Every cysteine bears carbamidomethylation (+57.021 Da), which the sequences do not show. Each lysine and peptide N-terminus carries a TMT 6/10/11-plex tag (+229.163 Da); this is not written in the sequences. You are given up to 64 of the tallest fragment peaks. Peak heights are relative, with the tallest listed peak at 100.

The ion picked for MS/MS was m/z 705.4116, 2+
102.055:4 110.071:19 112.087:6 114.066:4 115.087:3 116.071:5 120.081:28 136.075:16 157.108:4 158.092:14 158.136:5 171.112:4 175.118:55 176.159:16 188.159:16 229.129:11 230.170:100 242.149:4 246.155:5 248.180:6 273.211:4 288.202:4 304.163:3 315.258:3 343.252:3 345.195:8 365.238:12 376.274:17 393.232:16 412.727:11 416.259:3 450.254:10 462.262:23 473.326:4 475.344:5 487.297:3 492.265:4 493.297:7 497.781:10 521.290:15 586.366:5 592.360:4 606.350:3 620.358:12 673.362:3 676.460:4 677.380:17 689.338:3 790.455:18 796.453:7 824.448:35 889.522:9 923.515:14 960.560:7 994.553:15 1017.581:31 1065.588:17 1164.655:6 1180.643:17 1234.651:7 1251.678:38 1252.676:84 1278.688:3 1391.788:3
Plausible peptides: {"YGAVGFVAAVAR": "99%"}
Mods: only the fixed ones
Molecular formula: C63[13C]4H105N16[15N]O16
Matched intensity: 60%
Backbone bonds with an ion: 11 of 11
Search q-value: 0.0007
From protein: non-specific serine/threonine protein kinase (NEMVEDRAFT_v1g208907, A7S9N0)
Observed mass: 1408.809 Da
Residues the ladder does not order: none
Assignments:
imm(R-NH3) 112.087
imm(F) 120.081
imm(Y) 136.075
y1-H2O 157.108
y1-NH3 158.092
internal AV 171.112
y1 175.118
y2-NH3 229.129
intact tag 230.170
internal VAA 242.149
y2 246.155
internal VGF 304.163
a1 365.238
b1 393.232
y4 416.259
b2 450.254
y5 487.297
a3 493.297
b3 521.290
y6 586.366
a4 592.360
b4 620.358
b5 677.380
y8 790.455
a6 796.453
b6 824.448
y9 889.522
b7 923.515
y10 960.560
b8 994.553
y11 1017.581
b9 1065.588
b10 1164.655

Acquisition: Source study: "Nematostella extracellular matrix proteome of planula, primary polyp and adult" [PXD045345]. Species: Nematostella vectensis. Sample details: material: decellularized mesoglea (extracellular matrix). Digestion of the proteins employed trypsin. These spectra were measured on Q Exactive.